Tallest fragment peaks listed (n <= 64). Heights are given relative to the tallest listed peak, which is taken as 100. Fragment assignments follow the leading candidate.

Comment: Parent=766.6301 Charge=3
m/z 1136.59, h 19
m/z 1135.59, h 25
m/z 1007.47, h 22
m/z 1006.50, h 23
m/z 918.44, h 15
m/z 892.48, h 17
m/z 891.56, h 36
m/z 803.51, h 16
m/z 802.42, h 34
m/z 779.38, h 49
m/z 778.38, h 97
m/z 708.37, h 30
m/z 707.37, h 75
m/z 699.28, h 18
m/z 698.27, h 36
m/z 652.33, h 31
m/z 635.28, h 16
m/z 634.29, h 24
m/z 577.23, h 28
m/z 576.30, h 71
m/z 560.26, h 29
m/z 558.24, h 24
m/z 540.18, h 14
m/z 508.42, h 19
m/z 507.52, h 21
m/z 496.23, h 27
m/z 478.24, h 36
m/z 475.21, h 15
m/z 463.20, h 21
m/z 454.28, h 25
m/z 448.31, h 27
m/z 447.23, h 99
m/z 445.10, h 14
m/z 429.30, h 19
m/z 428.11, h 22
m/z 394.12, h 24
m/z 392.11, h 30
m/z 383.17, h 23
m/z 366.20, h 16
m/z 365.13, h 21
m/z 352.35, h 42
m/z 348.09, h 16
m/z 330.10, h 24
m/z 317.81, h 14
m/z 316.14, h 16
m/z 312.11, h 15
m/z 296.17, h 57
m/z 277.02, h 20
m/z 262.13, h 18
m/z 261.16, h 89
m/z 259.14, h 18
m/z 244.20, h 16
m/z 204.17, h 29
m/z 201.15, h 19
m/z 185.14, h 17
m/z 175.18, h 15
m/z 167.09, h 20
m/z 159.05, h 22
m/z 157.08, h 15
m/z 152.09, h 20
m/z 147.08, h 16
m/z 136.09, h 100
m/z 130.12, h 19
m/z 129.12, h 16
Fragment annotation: 147.08: y1 +K | 204.17: y2 +G | 261.16: y3 +G | 447.23: y4 +W | 576.30: y5 +E | 707.37: y6 +M | 778.38: y7 +A | 891.56: y8 +L | 1006.50: y9 +D | 1135.59: y10 +E | 394.12: b3 +S(ph)PE | 129.12: y1-H2O | 130.12: y1-NH3 | 244.20: y3-NH3 | 167.09: b2-H3PO4 | 296.17: b3-H3PO4 | 383.17: b4-H3PO4 | 463.20: b4-H2O | 496.23: b5-H3PO4 | 918.44: b9-H3PO4 | 159.05: imm. W | 448.31: y4 iso1 | 577.23: y5 iso1 | 708.37: y6 iso1 | 779.38: y7 iso1 | 892.48: y8 iso1 | 1136.59: y10 iso1
Rank 1: S(ph)PESLSS(ph)PAM(ox)EDLAMEWGGK (75%); alternatively S(ph)PESLS(ph)SPAM(ox)EDLAMEWGGK (10%); alternatively SPES(ph)LSS(ph)PAM(ox)EDLAMEWGGK (5%)
Too few site-determining ions to place the modification firmly.
Source protein: Microtubule-associated protein 1A (Map1a, Q9QYR6)
Neutral mass: 2296.868 Da

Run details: The sample was prepared from Mus musculus. For these measurements the instrument was Orbitrap Fusion Lumos. Fragment m/z values are accurate only to about 0.5.